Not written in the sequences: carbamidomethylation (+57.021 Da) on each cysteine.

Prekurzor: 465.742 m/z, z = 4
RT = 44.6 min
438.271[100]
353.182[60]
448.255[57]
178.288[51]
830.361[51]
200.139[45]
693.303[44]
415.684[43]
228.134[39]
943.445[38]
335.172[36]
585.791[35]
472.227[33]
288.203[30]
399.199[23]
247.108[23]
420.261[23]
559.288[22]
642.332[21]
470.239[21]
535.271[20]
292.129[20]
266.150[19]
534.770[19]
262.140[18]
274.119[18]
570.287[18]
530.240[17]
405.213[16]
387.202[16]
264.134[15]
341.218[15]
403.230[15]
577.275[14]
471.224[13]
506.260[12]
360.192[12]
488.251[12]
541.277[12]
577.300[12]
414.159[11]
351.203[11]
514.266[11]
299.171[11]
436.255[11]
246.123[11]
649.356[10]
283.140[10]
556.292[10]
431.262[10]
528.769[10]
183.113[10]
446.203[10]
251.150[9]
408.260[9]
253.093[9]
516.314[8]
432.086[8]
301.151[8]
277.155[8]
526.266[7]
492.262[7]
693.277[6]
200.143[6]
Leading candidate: QYITALNIIHYMHDK
Match probability: 0.99
Molecular formula: C85H130N22O23S
Theoretical neutral mass: 1858.9400 Da
Cleavages seen: 12 of 14
Protein: Formate acetyltransferase 1 (pflB, P09373)
Species: Escherichia coli
Neutral mass: 1858.939 Da
Fragment matches: 830.361: y6, 693.303: y5, 415.684: y6^2, 943.445: y7, 585.791: y9^2, 472.227: y7^2, 399.199: y3, 559.288: b5-H2O, 642.332: y10^2, 292.129: b2, 262.140: y2, 274.119: b2-H2O, 530.240: y4, 405.213: b3, 387.202: b3-H2O, 264.134: a2, 341.218: int(LNI), 577.275: y9-NH3^2, 506.260: b4, 488.251: b4-H2O, 577.300: b5, 299.171: int(ALN), 528.769: y8^2

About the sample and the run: Species sampled: Escherichia coli. The sample: run type: fraction series; strain: K12; material: affinity pull-down eluate from cell lysate; genotype: SPA-tagged yacL; treatment: anti-FLAG pull-down, bait YacL; extract: sulfo-SDA crosslinked tryptic peptides, peptide size exclusion fraction; fraction: SEC fraction 08. Digestion of the proteins employed trypsin. Note that the instrument was Orbitrap Fusion Lumos.